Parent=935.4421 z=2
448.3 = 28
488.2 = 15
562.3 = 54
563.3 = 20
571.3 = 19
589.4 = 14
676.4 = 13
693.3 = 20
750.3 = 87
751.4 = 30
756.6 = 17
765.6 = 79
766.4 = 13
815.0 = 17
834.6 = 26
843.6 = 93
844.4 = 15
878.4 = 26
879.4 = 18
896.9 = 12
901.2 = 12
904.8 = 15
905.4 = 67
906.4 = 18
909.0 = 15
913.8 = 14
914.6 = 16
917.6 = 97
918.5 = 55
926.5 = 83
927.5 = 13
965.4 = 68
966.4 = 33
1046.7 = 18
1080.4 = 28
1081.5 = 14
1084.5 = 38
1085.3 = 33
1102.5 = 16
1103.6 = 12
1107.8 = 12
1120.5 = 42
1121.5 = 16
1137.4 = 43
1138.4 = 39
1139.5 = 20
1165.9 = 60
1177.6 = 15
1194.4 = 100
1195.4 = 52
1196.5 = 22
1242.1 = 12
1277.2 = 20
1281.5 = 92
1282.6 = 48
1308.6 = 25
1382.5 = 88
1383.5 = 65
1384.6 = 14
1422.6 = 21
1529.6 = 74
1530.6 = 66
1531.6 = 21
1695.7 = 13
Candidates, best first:
* AIGVFTSGGDSQGMNSSVR - 0.99
Formula: C76H124N24O29S; Intensity explained: 74%; Cleavages seen: 15 of 18; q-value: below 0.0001; Precursor neutral mass: 1868.870 Da
Assignments: y4 = 448.3, y5 = 562.3, y6 = 693.3, y7 = 750.3, y8 = 878.4, y9 = 965.4, y10 = 1080.4, y11 = 1137.4, y12 = 1194.4, y13 = 1281.5, y14 = 1382.5, y15 = 1529.6, y15++ = 765.6, y16++ = 815.0, y17++ = 843.6, b5 = 488.2, b6 = 589.4, b7 = 676.4, b10 = 905.4, b12 = 1120.5, b13 = 1177.6, b14 = 1308.6, b15 = 1422.6, b18 = 1695.7, b6-H2O = 571.3, b12-H2O = 1102.5, prec-H2O++ = 926.5, y5 isotope = 563.3, y7 isotope = 751.4, y8 isotope = 879.4, b10 isotope = 906.4, y9 isotope = 966.4, y10 isotope = 1081.5, b12-H2O isotope = 1103.6, b12 isotope = 1121.5, y11 isotope = 1138.4, y12 isotope = 1195.4, y13 isotope = 1282.6, y14 isotope = 1383.5, y15 isotope = 1530.6

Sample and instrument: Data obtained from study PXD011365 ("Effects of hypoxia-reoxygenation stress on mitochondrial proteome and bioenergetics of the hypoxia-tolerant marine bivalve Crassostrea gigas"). Sample source (organism): Magallana gigas. Experimental condition: material: gill mitochondria; extract: phosphoprotein-enriched mitochondrial proteins. Protease used: trypsin. Fragment masses are of low resolution, good to about 0.5 m/z.